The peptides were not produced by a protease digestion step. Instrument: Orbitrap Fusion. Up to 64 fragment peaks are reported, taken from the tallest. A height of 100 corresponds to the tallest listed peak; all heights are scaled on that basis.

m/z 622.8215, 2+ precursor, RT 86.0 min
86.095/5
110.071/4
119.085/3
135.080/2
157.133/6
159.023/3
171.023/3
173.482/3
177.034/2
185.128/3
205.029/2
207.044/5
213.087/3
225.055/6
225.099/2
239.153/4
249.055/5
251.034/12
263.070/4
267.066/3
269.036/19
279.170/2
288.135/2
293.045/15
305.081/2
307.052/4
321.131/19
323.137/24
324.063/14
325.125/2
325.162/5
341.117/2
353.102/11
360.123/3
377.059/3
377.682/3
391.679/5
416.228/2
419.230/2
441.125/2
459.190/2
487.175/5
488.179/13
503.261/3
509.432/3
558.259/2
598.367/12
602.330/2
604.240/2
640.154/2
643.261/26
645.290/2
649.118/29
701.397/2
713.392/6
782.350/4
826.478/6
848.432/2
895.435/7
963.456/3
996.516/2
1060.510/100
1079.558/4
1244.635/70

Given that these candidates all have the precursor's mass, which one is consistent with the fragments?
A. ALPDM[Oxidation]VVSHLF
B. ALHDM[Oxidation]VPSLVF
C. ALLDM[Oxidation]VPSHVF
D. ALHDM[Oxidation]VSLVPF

A = ALPDM[Oxidation]VVSHLF.

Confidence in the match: confident
Ions assigned:
  86.095 imm L/I
  110.071 imm H
  157.133 a2
  185.128 b2
  279.170 y2
  360.123 int. PDM[Oxidation]
  416.228 y3
  459.190 int. PDM[Oxidation]V
  503.261 y4
  558.259 int. PDM[Oxidation]VV
  602.330 y5
  645.290 int. PDM[Oxidation]VVS
  701.397 y6
  848.432 y7
  963.456 y8
  996.516 y9-CH4SO
  1060.510 y9
  1079.558 b10
  1244.635 p